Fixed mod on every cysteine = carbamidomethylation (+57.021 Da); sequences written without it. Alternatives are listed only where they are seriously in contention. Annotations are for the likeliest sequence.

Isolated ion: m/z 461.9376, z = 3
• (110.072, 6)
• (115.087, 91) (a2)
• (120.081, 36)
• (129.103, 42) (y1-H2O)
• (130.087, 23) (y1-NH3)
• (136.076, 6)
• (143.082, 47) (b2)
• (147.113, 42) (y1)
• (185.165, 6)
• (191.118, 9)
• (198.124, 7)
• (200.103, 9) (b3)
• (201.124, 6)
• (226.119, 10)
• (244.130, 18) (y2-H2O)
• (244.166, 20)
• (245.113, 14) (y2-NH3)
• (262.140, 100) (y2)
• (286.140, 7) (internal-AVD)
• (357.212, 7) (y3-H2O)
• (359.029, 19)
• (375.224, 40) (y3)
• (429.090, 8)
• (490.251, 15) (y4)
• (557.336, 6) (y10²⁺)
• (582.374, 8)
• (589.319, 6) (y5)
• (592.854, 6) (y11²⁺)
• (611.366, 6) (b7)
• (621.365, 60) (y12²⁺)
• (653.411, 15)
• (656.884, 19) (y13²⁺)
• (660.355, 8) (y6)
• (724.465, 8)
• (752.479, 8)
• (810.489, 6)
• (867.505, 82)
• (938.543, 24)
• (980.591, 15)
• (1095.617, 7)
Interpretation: AAGAARIIAVDIN[+0.9840]K
Confidence: confident, 99%
Lower-ranked matches: n/a
PTMs: deamidation on N13; Theoretical neutral mass: 1382.7882 Da; Mass error: +2.0 ppm; Intensity explained: 65%; Measured neutral mass: 1382.791 Da

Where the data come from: Biological source: Homo sapiens. Sample conditions: method: Q Exactive, LC-MS/MS. The digesting enzyme was trypsin. Ions fragmented via HCD.